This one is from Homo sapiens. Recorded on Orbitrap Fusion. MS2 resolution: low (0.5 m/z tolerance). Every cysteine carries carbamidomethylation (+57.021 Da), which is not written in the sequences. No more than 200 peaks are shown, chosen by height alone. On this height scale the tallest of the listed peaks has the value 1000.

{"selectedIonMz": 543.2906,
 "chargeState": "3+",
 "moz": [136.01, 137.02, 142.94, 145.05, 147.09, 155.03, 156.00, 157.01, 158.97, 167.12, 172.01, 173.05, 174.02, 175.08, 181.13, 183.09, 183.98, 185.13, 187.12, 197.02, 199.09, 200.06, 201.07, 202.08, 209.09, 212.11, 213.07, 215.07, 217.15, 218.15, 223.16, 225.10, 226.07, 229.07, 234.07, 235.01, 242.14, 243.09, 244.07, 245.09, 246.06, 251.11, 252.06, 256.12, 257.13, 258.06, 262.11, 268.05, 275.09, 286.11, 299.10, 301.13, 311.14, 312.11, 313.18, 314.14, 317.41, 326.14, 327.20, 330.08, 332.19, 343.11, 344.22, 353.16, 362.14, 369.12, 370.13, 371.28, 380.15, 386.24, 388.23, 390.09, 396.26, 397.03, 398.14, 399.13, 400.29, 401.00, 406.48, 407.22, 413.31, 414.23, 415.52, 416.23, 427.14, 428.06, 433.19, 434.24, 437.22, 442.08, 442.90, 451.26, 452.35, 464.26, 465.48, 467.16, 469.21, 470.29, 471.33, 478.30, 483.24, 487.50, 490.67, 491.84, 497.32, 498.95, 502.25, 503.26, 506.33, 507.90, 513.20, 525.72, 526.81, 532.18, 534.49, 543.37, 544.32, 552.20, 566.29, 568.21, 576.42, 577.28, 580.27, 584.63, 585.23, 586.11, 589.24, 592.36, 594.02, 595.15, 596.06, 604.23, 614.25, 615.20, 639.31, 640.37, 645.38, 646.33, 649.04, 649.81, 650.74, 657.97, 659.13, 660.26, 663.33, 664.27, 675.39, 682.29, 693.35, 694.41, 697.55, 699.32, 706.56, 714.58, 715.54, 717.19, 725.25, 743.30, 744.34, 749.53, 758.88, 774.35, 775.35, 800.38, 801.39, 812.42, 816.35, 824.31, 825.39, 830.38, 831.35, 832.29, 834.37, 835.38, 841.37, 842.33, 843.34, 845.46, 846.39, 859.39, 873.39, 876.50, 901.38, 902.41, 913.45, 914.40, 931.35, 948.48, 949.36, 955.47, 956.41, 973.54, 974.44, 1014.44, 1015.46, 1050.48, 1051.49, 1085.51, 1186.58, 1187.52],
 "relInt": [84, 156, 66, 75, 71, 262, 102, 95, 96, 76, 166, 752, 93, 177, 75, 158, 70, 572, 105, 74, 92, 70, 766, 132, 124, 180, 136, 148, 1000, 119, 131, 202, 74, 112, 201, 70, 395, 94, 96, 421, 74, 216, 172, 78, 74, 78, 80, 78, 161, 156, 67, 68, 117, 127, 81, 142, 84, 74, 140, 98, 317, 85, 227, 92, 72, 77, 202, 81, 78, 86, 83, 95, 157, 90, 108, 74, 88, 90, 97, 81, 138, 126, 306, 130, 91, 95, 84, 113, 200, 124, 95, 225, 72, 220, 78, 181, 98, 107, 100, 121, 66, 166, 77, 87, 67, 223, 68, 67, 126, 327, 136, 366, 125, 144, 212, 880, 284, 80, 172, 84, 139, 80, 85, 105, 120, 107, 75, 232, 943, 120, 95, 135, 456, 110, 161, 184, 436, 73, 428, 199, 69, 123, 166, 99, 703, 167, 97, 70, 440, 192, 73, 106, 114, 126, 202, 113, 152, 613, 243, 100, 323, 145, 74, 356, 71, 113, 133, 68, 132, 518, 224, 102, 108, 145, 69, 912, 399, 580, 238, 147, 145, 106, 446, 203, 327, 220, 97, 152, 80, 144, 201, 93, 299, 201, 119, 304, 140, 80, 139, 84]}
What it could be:
#1 AELQTALAHTQHAAR[+10.0083] - 0.99
Formula: C62[13C]6H112N20[15N]4O22
Calculated monoisotopic mass: 1626.8466 Da
Share of listed intensity explained: 24%
Source protein: Golgin subfamily A member 2 (GOLGA2, Q08379)
Protein's organism: Homo sapiens
Observed mass: 1626.850 Da
Residues the ladder does not order: A1-E2
Assignments:
ion	m/z
y1 +R[+10.0083]	185.13
y2 +A	256.12
y3 +A	327.20
y4 +H	464.26
y5 +Q	592.36
y6 +T	693.35
y7 +H	830.38
y7++	415.52
y8 +A	901.38
y8++	451.26
y9 +L	1014.44
y9++	507.90
y10 +A	1085.51
y11 +T	1186.58
y11++	594.02
y12++ +Q	657.97
y13++ +L	714.58
b2 +AE	201.07
b3 +L	314.14
b6 +QTA	614.25
y1-H2O	167.12
b2-H2O	183.09
a2	173.05
a3	286.11
b6 isotope	615.20
y6 isotope	694.41
y7 isotope	831.35
y8 isotope	902.41
y9 isotope	1015.46
y11 isotope	1187.52